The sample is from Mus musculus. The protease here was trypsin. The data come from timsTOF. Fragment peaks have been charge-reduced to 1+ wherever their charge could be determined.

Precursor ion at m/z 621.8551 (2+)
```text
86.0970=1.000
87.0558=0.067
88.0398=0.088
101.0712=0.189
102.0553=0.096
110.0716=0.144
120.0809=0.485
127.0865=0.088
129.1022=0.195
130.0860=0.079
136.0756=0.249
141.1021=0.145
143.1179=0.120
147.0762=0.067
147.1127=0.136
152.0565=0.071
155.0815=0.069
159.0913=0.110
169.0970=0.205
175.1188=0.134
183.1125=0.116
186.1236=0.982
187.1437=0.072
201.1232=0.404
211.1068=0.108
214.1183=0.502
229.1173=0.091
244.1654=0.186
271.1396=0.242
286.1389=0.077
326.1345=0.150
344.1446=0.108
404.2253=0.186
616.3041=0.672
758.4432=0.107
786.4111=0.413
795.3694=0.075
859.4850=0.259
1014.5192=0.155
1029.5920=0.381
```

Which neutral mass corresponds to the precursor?
In daltons, 1241.696, from (m/z − 1.00728) × 2.

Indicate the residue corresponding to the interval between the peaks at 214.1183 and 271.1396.
A residue mass of 57.0215, that of glycine (G), matches the observed gap of 57.0213.

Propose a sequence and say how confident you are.
1. NVGLTSISNLPK - 99%

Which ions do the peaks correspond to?
147.1127,y1 +K
244.1654,y2 +P
758.4432,y7
859.4850,y8 +T
1029.5920,y10 +GL
214.1183,b2 +NV
271.1396,b3 +G
129.1022,y1-H2O
130.0860,y1-NH3
87.0558,a1
186.1236,a2
183.1125,int. SI-H2O
201.1232,int. SI
86.0970,Imm-L/I

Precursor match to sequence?
The theoretical m/z is 621.8563, which gives an error of -1.9 ppm.

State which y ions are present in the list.
y1, y2, y7, y8 and y10.